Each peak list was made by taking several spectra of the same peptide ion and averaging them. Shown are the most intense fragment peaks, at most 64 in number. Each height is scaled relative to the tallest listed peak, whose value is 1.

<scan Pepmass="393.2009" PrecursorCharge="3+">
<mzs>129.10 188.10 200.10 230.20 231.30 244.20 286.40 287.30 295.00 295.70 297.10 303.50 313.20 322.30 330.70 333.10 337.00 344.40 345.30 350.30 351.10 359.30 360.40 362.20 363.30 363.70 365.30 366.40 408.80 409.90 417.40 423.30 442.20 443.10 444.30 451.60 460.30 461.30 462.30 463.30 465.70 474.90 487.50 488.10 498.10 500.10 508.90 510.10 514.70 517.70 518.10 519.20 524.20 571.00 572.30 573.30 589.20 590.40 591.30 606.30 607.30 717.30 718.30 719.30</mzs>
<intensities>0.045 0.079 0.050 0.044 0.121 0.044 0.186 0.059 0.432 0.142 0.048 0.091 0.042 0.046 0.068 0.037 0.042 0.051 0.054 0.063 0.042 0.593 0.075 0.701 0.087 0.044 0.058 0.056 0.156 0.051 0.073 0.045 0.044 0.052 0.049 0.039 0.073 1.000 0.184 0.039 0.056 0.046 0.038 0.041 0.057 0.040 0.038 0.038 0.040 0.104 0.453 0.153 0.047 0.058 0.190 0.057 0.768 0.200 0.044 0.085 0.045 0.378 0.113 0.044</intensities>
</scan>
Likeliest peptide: M(+15.99)QELAQVSQK, 99%
Modifications: oxidation on M1; Chemical formula: C48H84N14O18S; Calculated mass: 1176.5809 Da; Matched intensity: 66%; From protein: Chaperone protein DnaK (dnaK, P0A6Y8)
Peak labels:
  231.30 y4^2
  286.40 y5-H2O^2 or b5-H2O^2
  295.00 b5^2 or y5^2
  359.30 b6^2
  362.20 y3
  363.30 y3 M+1
  408.80 b7^2
  461.30 y4
  462.30 y4 M+1
  518.10 b4
  519.20 b4 M+1
  572.30 y5-NH3 or b5-NH3
  589.20 y5 or b5
  717.30 b6
  718.30 b6 M+1

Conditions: organism=Escherichia coli. Which fragmentation method? CID. Expect fragment mass errors of up to 0.5 m/z.